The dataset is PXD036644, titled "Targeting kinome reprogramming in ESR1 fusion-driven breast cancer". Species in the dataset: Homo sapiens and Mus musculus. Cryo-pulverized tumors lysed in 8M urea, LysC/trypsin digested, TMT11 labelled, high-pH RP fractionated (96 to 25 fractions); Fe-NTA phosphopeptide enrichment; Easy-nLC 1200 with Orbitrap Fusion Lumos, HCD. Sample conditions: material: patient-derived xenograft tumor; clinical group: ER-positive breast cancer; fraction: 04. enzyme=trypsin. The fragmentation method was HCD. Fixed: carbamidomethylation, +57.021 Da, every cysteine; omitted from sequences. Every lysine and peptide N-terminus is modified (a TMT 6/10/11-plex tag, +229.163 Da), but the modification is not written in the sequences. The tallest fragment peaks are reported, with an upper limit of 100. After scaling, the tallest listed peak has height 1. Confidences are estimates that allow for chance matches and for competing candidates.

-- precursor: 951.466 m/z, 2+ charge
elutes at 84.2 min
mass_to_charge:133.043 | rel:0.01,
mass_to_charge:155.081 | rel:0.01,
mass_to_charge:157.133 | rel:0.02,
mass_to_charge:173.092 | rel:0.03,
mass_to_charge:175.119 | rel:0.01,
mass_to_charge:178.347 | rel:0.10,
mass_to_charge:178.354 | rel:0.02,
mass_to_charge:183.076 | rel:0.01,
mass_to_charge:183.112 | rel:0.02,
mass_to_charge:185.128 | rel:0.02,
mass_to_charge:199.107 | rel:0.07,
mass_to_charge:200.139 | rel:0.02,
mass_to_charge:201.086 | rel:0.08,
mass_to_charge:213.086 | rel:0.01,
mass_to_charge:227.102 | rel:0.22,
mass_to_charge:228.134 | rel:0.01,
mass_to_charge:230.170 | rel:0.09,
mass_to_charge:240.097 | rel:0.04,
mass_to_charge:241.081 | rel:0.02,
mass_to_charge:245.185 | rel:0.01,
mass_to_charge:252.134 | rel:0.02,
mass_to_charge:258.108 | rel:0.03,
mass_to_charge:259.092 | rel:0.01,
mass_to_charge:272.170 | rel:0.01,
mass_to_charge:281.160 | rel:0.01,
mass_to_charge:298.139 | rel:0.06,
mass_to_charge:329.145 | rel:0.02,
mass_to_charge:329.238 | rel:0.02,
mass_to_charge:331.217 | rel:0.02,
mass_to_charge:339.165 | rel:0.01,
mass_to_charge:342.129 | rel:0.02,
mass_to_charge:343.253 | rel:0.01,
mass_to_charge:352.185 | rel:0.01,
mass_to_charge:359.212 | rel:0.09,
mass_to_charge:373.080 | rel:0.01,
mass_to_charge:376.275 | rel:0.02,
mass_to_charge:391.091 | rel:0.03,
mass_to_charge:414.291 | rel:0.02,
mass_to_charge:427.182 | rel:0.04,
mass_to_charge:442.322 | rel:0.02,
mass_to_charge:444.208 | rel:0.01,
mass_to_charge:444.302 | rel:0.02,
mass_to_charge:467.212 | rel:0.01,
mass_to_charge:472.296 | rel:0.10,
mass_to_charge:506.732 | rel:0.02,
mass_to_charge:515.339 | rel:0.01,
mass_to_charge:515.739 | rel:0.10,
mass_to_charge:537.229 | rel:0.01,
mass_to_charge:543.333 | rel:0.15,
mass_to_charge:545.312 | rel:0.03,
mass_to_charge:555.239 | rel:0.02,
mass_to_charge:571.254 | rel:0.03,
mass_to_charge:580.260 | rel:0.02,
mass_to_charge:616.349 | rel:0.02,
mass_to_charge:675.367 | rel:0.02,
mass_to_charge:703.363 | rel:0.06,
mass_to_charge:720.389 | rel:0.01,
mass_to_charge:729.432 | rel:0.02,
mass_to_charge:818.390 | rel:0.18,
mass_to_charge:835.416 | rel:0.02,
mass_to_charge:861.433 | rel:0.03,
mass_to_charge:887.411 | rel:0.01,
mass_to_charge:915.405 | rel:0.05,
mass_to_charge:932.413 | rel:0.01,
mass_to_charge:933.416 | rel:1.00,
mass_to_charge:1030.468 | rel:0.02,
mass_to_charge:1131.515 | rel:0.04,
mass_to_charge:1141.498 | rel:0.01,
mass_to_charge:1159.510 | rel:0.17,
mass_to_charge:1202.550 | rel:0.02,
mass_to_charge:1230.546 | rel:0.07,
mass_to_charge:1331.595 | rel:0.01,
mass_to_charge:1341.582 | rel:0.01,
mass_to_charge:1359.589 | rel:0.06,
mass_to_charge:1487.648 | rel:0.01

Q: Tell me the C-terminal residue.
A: L/I (leucine or isoleucine).

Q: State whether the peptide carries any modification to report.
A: No reportable modification.

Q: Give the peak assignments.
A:
y2: 245.185
b1: 359.212
b2: 472.296
b3: 543.333
b4: 703.363
b5: 818.390
b6: 933.416
b7: 1030.468
b8: 1159.510
b9: 1230.546
b10: 1359.589
b11: 1487.648
b6-H2O: 915.405
b8-H2O: 1141.498
b10-H2O: 1341.582
a1: 331.217
a2: 444.302
a3: 515.339
a4: 675.367
a8: 1131.515
a9: 1202.550
a10: 1331.595
internal LA-CO: 157.133
internal EA-CO: 173.092
internal EA-H2O: 183.076
internal LA: 185.128
internal PE-CO: 199.107
internal QV-CO: 200.139
internal EA: 201.086
internal DP: 213.086
internal PE: 227.102
internal QV: 228.134
internal EQ-H2O: 240.097
internal EQ: 258.108
internal PEA: 298.139
internal AEQ: 329.145
internal DPE: 342.129
internal CDD: 391.091
internal PEAE: 427.182
internal PEAEQ: 555.239
imm(C(cam)): 133.043
intact tag: 230.170

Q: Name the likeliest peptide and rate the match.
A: ELACDDPEAEQVALL (prob. 99%)

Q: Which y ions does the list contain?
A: y2.

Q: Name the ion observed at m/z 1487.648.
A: That's b11 at m/z 1487.648, in other words the first 11 residues (ELACDDPEAEQ), charge 1+.

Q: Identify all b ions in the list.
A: b1, b2, b3, b4, b5, b6, b7, b8, b9, b10 and b11.